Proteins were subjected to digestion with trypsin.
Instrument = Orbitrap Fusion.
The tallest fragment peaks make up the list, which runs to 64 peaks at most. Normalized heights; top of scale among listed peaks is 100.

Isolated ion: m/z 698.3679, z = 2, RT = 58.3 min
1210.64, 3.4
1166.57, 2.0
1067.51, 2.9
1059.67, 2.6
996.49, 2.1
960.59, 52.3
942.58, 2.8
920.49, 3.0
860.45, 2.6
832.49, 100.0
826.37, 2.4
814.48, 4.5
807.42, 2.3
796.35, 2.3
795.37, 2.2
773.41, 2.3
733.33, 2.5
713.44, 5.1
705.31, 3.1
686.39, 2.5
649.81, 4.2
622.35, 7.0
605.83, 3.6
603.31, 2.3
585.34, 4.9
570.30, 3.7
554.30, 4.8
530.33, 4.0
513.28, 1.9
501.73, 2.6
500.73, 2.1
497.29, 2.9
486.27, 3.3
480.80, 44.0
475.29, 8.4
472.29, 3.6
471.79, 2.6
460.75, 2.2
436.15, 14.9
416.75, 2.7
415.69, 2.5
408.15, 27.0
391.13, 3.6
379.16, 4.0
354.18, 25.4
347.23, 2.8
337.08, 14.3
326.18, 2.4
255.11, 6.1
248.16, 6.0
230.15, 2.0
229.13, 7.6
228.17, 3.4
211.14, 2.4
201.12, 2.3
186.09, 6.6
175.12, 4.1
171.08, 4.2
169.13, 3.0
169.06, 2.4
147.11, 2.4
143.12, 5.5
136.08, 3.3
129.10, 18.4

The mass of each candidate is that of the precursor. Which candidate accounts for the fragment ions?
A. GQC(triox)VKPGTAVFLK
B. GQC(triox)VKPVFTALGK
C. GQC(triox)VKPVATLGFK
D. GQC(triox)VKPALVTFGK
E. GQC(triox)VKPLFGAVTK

E = GQC(triox)VKPLFGAVTK.

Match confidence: 0.90
Assignments:
147.11 → y1
248.16 → y2
347.23 → y3
475.29 → y5
622.35 → y6
832.49 → y8
416.75 → y8^2+
960.59 → y9
480.80 → y9^2+
530.33 → y10^2+
1210.64 → y11
605.83 → y11^2+
186.09 → b2
337.08 → b3
436.15 → b4
129.10 → y1-H2O
230.15 → y2-H2O
814.48 → y8-H2O
942.58 → y9-H2O
471.79 → y9-H2O^2+
472.29 → y9-NH3^2+
169.06 → b2-NH3
408.15 → a4
201.12 → int(VT)
211.14 → int(PL)
228.17 → int(VK)
379.16 → int(C(triox)VK)
486.27 → int(PLFGA)
585.34 → int(PLFGAV)